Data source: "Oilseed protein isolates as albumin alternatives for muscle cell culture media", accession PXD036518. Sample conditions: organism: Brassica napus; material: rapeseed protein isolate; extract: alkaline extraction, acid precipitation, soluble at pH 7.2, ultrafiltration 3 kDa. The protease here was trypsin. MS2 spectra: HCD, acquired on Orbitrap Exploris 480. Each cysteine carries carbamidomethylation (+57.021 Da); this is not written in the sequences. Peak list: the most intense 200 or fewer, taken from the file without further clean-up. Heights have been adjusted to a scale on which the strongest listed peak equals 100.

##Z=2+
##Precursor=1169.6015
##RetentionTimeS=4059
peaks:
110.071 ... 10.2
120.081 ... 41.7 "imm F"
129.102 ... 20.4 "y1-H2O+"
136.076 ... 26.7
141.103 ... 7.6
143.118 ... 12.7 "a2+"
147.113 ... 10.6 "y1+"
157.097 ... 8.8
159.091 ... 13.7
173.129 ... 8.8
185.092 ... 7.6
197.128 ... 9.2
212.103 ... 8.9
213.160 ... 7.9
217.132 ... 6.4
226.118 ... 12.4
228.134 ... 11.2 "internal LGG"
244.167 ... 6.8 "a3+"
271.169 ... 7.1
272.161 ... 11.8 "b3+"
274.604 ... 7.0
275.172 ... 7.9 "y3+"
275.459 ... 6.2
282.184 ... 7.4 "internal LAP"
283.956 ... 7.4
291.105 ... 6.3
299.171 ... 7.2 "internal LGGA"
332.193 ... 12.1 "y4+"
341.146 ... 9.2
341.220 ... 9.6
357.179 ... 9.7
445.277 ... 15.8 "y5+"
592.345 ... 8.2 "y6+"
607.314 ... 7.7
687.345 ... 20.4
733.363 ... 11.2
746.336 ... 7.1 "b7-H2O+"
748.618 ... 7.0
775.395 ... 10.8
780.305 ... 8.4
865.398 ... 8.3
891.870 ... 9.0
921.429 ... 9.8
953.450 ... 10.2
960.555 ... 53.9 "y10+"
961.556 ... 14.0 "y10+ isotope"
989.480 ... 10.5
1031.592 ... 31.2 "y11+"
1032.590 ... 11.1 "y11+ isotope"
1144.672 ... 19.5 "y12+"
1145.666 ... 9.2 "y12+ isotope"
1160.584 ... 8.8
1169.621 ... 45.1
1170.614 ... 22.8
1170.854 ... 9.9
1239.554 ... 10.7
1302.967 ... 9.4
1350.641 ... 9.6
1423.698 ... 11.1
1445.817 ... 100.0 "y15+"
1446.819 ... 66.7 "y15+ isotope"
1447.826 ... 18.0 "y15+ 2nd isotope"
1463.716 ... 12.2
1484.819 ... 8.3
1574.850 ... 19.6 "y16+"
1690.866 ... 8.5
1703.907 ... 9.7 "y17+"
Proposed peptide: GITTDFEEPGFLAPTGLFLGGAK
Certainty: 0.99
Explained intensity: 54% | Bonds covered: 12 of 22 | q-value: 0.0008 | Precursor neutral mass: 2337.188 Da